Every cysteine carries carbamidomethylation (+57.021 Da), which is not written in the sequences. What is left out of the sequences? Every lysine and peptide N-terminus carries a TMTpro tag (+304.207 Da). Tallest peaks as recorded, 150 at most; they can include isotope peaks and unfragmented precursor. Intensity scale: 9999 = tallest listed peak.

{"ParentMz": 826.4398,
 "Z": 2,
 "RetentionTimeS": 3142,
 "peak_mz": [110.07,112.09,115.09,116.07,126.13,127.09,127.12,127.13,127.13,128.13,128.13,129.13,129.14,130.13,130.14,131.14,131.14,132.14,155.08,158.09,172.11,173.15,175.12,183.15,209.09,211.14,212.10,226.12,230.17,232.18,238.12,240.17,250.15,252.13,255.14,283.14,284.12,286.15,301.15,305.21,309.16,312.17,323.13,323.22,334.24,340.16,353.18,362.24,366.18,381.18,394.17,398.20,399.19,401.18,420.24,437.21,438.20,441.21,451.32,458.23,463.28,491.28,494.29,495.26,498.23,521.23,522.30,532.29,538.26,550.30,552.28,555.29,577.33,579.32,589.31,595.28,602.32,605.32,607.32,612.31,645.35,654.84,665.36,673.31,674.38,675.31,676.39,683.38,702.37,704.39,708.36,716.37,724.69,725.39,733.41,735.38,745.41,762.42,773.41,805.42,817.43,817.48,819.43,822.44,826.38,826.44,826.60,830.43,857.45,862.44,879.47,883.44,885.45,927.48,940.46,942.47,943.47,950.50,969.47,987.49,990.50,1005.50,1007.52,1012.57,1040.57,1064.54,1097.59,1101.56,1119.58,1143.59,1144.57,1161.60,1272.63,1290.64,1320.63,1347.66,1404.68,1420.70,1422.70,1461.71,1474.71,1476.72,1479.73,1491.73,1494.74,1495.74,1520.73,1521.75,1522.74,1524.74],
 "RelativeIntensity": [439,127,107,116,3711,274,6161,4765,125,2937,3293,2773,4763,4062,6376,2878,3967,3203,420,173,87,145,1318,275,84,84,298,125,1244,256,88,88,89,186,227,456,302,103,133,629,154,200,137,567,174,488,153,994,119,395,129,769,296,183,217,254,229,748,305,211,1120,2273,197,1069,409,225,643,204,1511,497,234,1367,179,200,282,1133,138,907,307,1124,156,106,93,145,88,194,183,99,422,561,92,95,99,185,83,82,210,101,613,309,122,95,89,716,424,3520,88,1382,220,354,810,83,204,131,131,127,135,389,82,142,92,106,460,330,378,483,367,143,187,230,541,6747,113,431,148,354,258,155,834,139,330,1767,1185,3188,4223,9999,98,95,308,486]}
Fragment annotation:
ion	m/z
imm R-NH3	112.09
reporter ion	126.13
internal PG-CO	127.09
reporter ion	127.12
reporter ion	127.13
reporter ion	127.13
reporter ion	128.13
reporter ion	128.13
reporter ion	129.13
reporter ion	129.14
reporter ion	130.13
reporter ion	130.14
reporter ion	131.14
reporter ion	131.14
reporter ion	132.14
internal PG	155.08
y1-NH3	158.09
y1	175.12
internal PI-CO	183.15
internal PI	211.14
internal PGG	212.10
internal AGP	226.12
internal GPP	252.13
internal PGGA	283.14
internal EPG	284.12
y2-H2O	286.15
intact tag	305.21
internal GPPG	309.16
a1	334.24
internal PGGAG	340.16
b1	362.24
internal PPGE	381.18
internal PGGAGP	437.21
y4-NH3	441.21
y4	458.23
a2	463.28
b2	491.28
y11-H2O^2+	495.26
y5-NH3	538.26
y5	555.29
y6-NH3	595.28
y6	612.31
b4	645.35
a5	674.38
b5	702.37
y7-NH3	708.36
y7	725.39
a6	745.41
b6	773.41
y8-NH3	805.42
precursor-H2O^2+	817.43
y8	822.44
precursor^2+	826.44
b7	830.43
y9-NH3	862.44
y9	879.47
b8	927.48
y10	950.50
y11-NH3	990.50
y11	1007.52
a9	1012.57
b9	1040.57
y12	1064.54
b10	1097.59
y13-H2O	1143.59
y13-NH3	1144.57
y13	1161.60
y14-H2O	1272.63
y14	1290.64
Potential peptides: {"GEPGGAGPIGPPGER": 0.99}
Formula: C65[13C]7H115N19[15N]2O23
Theoretical neutral mass: 1650.8650 Da
Precursor error: +0.0 ppm
Cleavages seen: 12 of 14
From protein: Collagen alpha-1(II) chain (Col2a1, P28481)
Order not fixed by the main ion series: P12-E14

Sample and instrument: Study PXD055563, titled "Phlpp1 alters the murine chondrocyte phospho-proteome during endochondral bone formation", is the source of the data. This sample is of Mus musculus origin. Experimental condition: material: chondrocytes; extract: total protein (unenriched); fraction: 03. Enzyme used for proteolysis: trypsin. Measured on Orbitrap Fusion Lumos.